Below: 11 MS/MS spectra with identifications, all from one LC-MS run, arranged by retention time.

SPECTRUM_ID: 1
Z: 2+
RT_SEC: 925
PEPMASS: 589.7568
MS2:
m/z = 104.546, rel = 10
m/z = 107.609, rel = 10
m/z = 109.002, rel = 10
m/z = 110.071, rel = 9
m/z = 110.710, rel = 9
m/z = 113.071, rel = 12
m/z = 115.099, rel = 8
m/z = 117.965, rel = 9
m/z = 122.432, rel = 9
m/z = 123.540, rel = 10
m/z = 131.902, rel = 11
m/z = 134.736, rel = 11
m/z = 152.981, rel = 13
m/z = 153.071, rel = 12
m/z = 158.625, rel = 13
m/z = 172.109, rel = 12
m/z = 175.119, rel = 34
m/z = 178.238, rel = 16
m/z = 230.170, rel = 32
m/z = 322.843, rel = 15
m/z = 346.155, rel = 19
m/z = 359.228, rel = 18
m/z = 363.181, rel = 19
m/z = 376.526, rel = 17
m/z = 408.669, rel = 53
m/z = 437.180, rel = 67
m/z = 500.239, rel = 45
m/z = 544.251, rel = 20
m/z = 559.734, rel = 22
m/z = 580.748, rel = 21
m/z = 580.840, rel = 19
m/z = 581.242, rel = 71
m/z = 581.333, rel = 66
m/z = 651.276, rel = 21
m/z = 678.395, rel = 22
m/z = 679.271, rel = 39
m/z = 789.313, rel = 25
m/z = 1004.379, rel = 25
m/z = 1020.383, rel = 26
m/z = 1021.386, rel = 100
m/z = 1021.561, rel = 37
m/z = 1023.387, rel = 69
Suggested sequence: (tmt)-C(cam)C(cam)EHGMR (confidence 90%)
Annotation: 175.12 y1 | 363.18 y3 | 500.24 y4 | 789.31 y6 | 679.27 b3 | 408.67 b4(2+) | 437.18 b5(2+) | 346.16 y3-NH3 | 651.28 a3 | 580.75 precursor-H2O(2+) | 581.24 precursor-NH3(2+) | 110.07 imm H | 230.17 cleaved tag

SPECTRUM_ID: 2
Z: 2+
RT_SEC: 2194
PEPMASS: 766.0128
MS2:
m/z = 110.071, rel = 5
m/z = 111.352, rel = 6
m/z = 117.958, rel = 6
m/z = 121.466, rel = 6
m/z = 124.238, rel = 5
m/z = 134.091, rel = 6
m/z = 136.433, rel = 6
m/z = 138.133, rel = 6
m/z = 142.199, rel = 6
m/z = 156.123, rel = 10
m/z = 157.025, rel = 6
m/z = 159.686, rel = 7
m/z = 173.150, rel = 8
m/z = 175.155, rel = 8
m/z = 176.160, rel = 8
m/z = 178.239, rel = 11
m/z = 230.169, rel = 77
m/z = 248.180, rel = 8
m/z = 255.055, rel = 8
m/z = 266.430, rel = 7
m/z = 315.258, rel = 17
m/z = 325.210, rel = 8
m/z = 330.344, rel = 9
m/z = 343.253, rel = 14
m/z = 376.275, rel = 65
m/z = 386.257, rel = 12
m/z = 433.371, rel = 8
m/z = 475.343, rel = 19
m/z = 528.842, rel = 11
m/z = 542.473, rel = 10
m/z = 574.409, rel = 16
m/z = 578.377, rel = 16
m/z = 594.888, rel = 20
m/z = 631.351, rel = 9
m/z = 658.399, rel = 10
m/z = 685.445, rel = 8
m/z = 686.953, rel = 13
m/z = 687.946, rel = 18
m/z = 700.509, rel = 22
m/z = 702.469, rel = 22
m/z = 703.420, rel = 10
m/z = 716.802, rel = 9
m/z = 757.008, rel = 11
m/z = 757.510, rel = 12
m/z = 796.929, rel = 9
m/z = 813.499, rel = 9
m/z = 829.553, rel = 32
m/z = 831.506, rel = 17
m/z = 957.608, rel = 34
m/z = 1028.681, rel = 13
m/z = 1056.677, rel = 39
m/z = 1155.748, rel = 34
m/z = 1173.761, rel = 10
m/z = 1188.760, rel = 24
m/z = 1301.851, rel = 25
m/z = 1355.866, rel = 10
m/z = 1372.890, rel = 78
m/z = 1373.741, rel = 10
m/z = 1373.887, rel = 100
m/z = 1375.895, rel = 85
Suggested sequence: (tmt)-LK(tmt)EQVVK(tmt) (confidence 99%)
Annotation: 376.28 y1 | 475.34 y2 | 574.41 y3 | 702.47 y4 | 831.51 y5 | 1188.76 y6 | 594.89 y6(2+) | 343.25 b1 | 700.51 b2 | 829.55 b3 | 957.61 b4 | 1056.68 b5 | 528.84 b5(2+) | 1155.75 b6 | 578.38 b6(2+) | 685.45 y4-NH3 | 813.50 y5-H2O | 315.26 a1 | 1028.68 a5 | 757.01 precursor-H2O(2+) | 230.17 cleaved tag | 757.51 precursor-H2O(2+) iso1

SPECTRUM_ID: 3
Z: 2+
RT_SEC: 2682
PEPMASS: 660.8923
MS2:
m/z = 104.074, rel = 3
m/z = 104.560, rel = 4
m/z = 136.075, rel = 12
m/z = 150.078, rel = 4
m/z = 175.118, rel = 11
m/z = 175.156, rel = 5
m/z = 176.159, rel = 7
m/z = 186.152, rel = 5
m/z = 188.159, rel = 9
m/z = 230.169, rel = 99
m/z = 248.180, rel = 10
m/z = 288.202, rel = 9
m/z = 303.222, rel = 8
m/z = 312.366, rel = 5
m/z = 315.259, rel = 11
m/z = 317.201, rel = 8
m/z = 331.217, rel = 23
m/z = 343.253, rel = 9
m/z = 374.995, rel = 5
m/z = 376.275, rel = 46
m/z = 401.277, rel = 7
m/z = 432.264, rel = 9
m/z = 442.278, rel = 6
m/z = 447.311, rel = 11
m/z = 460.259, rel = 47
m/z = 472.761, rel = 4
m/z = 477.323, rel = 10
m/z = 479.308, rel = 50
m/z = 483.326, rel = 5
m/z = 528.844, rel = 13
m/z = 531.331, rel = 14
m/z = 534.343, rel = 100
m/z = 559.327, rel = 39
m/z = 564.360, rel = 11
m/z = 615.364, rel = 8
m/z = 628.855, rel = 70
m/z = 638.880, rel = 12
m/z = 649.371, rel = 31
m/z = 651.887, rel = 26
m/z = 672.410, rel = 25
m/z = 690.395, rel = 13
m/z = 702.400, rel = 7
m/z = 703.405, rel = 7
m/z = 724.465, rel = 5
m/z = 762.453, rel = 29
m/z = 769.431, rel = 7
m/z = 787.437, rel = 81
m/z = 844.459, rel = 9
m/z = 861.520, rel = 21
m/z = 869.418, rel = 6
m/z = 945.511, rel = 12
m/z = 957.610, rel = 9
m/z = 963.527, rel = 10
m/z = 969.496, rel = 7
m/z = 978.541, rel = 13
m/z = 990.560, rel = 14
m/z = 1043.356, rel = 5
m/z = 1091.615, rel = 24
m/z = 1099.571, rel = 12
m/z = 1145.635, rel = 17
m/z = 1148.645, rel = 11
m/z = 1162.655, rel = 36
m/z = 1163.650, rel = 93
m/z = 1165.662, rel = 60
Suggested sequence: (tmt)-TEVLDGTK(tmt) (confidence 99%)
Annotation: 376.28 y1 | 477.32 y2 | 534.34 y3 | 649.37 y4 | 762.45 y5 | 861.52 y6 | 990.56 y7 | 331.22 b1 | 460.26 b2 | 559.33 b3 | 672.41 b4 | 787.44 b5 | 844.46 b6 | 945.51 b7 | 769.43 b5-H2O | 303.22 a1 | 432.26 a2 | 531.33 a3 | 651.89 precursor-H2O(2+) | 230.17 cleaved tag

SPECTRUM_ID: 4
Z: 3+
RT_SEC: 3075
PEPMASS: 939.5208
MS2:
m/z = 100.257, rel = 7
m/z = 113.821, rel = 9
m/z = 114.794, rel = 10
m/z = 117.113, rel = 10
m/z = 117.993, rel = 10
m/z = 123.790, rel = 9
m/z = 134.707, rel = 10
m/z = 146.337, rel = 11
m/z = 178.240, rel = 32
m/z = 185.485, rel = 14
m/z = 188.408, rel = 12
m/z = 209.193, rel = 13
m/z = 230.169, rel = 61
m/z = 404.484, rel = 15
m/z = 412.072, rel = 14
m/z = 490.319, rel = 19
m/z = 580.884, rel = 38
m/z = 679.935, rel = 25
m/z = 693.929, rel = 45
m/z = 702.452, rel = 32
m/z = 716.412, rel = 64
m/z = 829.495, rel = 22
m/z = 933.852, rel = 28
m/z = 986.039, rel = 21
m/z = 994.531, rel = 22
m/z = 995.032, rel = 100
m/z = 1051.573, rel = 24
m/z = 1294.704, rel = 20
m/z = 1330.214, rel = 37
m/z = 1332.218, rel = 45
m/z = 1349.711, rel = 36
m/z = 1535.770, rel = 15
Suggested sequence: (tmt)-K(tmt)DTK(tmt)PEPMEEDLPENK(tmt) (confidence 90%)
Annotation: 490.32 y2 | 716.41 y4 | 829.50 y5 | 702.45 b2 | 580.88 b4(2+) | 693.93 b6(2+) | 994.53 b11(2+) | 933.85 precursor-NH3(3+) | 230.17 cleaved tag

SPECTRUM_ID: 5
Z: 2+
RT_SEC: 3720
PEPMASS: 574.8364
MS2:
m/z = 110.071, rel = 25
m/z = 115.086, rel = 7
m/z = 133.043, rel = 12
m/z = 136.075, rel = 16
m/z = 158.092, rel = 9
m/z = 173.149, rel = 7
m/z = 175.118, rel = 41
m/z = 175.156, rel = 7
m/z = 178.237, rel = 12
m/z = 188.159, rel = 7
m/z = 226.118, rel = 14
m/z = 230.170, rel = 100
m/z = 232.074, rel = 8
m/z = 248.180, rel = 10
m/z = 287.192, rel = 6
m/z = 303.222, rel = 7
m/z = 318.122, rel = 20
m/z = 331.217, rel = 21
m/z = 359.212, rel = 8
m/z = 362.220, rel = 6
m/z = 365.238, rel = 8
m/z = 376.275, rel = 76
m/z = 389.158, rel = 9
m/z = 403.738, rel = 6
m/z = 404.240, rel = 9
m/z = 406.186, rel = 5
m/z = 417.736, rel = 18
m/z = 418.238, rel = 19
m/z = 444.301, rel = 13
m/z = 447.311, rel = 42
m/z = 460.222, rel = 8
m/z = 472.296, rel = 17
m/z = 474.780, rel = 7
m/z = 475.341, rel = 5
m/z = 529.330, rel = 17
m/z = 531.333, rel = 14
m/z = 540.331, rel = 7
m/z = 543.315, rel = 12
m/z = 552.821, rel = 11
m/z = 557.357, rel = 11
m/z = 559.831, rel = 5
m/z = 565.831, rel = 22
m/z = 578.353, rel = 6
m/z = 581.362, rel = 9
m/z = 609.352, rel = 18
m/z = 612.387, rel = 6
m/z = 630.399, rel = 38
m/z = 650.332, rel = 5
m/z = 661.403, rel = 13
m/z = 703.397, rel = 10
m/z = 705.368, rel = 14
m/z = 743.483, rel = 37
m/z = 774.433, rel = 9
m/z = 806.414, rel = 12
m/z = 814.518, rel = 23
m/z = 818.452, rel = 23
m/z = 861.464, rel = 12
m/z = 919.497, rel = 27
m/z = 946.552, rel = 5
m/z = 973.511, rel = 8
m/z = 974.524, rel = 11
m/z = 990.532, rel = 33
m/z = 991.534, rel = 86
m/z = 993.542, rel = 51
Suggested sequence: (tmt)-TLSVLAC(cam)R (confidence 99%)
Annotation: 175.12 y1 | 406.19 y3 | 705.37 y6 | 818.45 y7 | 331.22 b1 | 444.30 b2 | 531.33 b3 | 630.40 b4 | 743.48 b5 | 814.52 b6 | 158.09 y1-NH3 | 318.12 y2-NH3 | 389.16 y3-NH3 | 612.39 b4-H2O | 303.22 a1 | 565.83 precursor-H2O(2+) | 133.04 imm C(cam) | 230.17 cleaved tag

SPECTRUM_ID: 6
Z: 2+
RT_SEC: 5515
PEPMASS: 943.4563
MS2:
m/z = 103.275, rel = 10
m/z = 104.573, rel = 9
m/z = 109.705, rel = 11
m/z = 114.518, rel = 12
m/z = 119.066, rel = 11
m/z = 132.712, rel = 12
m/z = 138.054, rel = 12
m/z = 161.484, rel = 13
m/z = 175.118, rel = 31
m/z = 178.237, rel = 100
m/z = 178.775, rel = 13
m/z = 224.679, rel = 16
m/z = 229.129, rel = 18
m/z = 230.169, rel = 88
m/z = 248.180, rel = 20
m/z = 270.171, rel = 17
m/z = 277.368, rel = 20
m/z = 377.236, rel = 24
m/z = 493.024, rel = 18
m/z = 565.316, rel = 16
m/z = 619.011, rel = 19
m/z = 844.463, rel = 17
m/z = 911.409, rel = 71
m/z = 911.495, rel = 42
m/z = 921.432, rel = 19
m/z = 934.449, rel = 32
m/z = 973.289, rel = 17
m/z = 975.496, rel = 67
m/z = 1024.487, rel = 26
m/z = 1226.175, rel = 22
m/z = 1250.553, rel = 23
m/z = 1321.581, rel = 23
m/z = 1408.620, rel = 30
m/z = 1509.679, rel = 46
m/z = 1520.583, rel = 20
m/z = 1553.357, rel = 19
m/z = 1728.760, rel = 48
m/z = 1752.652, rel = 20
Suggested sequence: (tmt)-FTSAC(cam)DLGGC(cam)TGALAR (confidence 90%)
Annotation: 175.12 y1 | 975.50 y10 | 1250.55 y12 | 1321.58 y13 | 1408.62 y14 | 1509.68 y15 | 377.24 b1 | 565.32 b3 | 911.41 b6 | 1024.49 b7 | 229.13 y2-NH3 | 934.45 precursor-H2O(2+) | 230.17 cleaved tag

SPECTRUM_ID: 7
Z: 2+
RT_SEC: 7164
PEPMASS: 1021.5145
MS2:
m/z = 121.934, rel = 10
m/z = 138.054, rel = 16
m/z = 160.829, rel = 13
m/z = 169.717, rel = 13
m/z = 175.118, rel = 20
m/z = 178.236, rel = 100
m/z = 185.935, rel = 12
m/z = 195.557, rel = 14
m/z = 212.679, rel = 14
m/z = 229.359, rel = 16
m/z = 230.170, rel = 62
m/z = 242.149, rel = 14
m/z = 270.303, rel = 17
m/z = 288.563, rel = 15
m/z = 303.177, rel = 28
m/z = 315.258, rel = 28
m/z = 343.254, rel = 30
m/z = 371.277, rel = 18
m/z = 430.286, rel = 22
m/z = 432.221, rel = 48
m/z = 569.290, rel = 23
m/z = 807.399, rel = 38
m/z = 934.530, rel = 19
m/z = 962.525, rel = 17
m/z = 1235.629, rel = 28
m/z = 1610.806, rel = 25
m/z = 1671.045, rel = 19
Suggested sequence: (tmt)-LSASSSISSADLFDEQR (confidence 90%)
Annotation: 175.12 y1 | 303.18 y2 | 432.22 y3 | 807.40 y6 | 343.25 b1 | 430.29 b2 | 962.53 b8 | 1235.63 b11 | 1610.81 b14 | 315.26 a1 | 230.17 cleaved tag

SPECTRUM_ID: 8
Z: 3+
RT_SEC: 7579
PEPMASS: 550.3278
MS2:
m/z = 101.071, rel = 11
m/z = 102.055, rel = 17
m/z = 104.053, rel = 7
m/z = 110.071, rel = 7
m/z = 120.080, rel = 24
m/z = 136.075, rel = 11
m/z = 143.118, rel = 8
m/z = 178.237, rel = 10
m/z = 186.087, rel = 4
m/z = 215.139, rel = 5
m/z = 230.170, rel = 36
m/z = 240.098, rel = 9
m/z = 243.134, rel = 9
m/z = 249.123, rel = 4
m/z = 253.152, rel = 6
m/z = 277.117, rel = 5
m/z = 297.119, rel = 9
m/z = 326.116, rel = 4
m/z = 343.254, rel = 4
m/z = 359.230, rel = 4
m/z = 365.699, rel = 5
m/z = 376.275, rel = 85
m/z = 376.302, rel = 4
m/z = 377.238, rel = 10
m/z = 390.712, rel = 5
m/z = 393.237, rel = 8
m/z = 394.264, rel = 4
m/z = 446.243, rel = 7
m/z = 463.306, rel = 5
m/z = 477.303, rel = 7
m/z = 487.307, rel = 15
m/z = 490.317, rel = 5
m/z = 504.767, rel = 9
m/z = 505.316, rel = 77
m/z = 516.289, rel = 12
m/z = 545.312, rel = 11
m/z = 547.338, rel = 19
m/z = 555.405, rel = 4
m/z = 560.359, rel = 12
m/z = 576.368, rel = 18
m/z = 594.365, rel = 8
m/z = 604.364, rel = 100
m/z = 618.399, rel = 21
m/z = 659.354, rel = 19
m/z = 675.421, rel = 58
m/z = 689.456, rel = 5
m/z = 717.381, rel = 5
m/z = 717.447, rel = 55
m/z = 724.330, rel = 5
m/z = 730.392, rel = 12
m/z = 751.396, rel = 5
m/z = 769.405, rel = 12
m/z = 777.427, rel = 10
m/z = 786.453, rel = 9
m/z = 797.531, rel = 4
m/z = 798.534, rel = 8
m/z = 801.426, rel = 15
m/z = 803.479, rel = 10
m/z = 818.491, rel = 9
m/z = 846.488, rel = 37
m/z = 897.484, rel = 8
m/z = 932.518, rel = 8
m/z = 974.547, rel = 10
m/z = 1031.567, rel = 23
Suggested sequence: (tmt)-FQVLEQGLEK(tmt) (confidence 99%)
Annotation: 376.28 y1 | 505.32 y2 | 618.40 y3 | 675.42 y4 | 803.48 y5 | 932.52 y6 | 377.24 b1 | 604.36 b3 | 717.45 b4 | 846.49 b5 | 974.55 b6 | 1031.57 b7 | 487.31 y2-H2O | 786.45 y5-NH3 | 393.24 y5-H2O(2+) | 477.30 a2 | 576.37 a3 | 689.46 a4 | 818.49 a5 | 186.09 int QG | 215.14 int LE-CO | 243.13 int LE | 101.07 imm Q | 102.06 imm E | 120.08 imm F | 230.17 cleaved tag

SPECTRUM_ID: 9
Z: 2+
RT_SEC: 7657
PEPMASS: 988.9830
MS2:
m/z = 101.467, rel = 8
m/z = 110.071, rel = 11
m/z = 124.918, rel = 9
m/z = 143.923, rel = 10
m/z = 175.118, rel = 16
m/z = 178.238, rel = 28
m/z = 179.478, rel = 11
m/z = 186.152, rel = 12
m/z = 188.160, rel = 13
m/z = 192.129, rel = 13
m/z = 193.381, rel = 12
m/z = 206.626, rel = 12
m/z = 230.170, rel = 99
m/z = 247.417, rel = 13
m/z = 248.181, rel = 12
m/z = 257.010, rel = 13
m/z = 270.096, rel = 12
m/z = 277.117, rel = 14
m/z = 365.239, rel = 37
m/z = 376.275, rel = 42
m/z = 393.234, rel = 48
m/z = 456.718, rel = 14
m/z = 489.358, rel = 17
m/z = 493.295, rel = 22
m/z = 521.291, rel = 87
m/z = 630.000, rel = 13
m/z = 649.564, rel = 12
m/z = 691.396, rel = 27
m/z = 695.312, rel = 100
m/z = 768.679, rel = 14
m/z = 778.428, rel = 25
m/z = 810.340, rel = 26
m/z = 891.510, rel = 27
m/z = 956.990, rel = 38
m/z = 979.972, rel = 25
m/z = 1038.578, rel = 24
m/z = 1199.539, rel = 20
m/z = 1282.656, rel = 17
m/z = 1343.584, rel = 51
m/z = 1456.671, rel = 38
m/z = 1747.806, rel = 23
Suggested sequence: (tmt)-YQLGSLFEDTC(cam)SATR (confidence 99%)
Annotation: 175.12 y1 | 695.31 y6 | 810.34 y7 | 1199.54 y10 | 1343.58 y12 | 1456.67 y13 | 393.23 b1 | 521.29 b2 | 691.40 b4 | 778.43 b5 | 891.51 b6 | 1038.58 b7 | 1282.66 b9 | 365.24 a1 | 493.30 a2 | 979.97 precursor-H2O(2+) | 277.12 int FE | 230.17 cleaved tag

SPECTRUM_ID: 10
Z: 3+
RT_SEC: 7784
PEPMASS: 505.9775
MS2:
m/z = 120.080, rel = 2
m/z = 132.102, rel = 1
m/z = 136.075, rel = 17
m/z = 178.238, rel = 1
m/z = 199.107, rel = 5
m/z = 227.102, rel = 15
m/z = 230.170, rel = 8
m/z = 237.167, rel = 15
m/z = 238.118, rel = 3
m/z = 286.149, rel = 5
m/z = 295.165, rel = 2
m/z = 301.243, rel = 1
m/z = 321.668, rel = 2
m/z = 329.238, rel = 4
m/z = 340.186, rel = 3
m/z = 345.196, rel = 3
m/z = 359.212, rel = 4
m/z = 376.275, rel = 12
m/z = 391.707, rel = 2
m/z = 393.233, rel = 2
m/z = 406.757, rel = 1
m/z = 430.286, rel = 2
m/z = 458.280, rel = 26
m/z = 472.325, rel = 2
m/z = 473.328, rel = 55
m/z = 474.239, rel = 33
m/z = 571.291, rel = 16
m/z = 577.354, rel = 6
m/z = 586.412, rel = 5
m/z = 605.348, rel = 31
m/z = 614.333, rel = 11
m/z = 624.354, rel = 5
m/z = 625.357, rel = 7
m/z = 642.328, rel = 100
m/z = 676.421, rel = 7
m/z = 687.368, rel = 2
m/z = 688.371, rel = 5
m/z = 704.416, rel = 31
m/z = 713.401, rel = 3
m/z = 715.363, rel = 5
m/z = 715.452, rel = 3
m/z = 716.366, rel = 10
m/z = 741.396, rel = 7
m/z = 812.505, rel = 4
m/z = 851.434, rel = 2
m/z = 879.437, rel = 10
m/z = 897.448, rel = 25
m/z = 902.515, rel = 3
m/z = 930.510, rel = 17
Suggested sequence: (tmt)-VEFVPELPK(tmt) (confidence 99%)
Annotation: 376.28 y1 | 473.33 y2 | 237.17 y2(2+) | 586.41 y3 | 715.45 y4 | 812.51 y5 | 406.76 y5(2+) | 329.24 b1 | 458.28 b2 | 605.35 b3 | 704.42 b4 | 930.51 b6 | 301.24 a1 | 430.29 a2 | 577.35 a3 | 676.42 a4 | 902.52 a6 | 340.19 int PEL | 120.08 imm F | 230.17 cleaved tag

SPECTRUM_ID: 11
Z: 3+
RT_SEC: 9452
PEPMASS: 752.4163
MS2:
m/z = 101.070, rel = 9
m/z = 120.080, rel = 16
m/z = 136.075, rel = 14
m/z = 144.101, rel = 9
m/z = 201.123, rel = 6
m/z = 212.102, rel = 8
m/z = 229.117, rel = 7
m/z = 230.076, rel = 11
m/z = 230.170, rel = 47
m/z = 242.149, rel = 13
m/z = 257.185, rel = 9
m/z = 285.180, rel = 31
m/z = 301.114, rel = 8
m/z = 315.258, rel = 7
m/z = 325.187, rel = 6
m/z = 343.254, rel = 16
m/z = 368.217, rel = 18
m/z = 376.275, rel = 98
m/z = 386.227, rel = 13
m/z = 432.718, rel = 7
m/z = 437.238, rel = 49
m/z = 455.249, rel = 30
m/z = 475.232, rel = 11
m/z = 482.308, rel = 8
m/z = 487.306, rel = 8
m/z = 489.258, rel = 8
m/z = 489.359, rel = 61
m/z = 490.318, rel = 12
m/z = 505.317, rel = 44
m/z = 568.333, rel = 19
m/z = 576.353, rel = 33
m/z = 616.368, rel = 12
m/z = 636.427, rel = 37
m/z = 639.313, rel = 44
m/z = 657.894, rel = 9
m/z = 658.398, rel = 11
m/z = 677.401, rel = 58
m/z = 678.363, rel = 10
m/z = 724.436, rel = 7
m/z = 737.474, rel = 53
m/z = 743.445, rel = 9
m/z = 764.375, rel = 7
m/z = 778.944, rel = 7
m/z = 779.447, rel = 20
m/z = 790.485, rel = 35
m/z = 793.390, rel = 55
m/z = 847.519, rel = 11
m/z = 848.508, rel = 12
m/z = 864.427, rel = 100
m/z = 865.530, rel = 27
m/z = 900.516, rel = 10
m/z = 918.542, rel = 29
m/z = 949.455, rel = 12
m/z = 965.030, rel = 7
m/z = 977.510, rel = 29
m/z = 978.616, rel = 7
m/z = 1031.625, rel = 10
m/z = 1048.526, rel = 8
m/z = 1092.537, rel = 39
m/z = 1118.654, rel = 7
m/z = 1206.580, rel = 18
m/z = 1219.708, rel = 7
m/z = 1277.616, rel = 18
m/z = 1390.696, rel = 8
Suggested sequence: (tmt)-LYGDDALDNALQTFIK(tmt) (confidence 99%)
Annotation: 376.28 y1 | 489.36 y2 | 636.43 y3 | 737.47 y4 | 865.53 y5 | 978.62 y6 | 343.25 b1 | 678.36 b4 | 793.39 b5 | 864.43 b6 | 977.51 b7 | 1092.54 b8 | 1206.58 b9 | 1277.62 b10 | 1390.70 b11 | 847.52 y5-H2O | 848.51 y5-NH3 | 315.26 a1 | 201.12 int LD-CO | 229.12 int LD | 230.08 int DN | 242.15 int LQ | 301.11 int DNA | 101.07 imm Q | 120.08 imm F | 136.08 imm Y | 230.17 cleaved tag

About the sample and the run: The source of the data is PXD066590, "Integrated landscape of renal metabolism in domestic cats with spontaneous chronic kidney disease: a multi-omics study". Species of origin: Felis catus. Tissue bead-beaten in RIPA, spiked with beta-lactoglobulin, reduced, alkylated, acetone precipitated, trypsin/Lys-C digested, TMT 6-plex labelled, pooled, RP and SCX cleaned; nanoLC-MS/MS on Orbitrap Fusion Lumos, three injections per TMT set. The sample: material: kidney cortex. enzyme=trypsin. Analysis was carried out on Orbitrap Fusion Lumos.